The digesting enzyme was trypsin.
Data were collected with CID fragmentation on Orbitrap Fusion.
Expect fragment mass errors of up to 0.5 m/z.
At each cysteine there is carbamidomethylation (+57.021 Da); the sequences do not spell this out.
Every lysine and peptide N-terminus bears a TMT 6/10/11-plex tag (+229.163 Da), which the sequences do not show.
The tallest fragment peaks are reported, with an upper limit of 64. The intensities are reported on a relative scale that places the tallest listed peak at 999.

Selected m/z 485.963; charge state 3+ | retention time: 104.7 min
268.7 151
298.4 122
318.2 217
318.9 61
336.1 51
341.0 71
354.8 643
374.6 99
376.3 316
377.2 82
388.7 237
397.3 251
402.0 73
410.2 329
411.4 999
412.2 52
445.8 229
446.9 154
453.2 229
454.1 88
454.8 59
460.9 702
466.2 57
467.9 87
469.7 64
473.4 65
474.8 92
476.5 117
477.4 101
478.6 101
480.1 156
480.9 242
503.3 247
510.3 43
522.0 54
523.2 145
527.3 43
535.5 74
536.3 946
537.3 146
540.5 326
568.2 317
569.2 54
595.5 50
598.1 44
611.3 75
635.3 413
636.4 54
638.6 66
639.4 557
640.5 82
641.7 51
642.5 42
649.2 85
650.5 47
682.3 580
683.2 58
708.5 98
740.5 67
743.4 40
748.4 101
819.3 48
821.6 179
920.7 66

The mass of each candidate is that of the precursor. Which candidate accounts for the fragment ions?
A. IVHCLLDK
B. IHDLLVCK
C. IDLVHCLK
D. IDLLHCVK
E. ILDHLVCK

Choice B (IHDLLVCK). The matched b and y ions number 2 for A, 17 for B, 3 for C, 6 for D and 14 for E.

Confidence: 0.99
Marked peaks:
y2^2: 268.7
b3^2: 298.4
y3^2: 318.2
b4^2: 354.8
y1: 376.3
y1+i: 377.2
b5^2: 411.4
b6^2: 460.9
y2: 536.3
y2+i: 537.3
y3: 635.3
y3+i: 636.4
b4: 708.5
y4: 748.4
b5: 821.6
b6: 920.7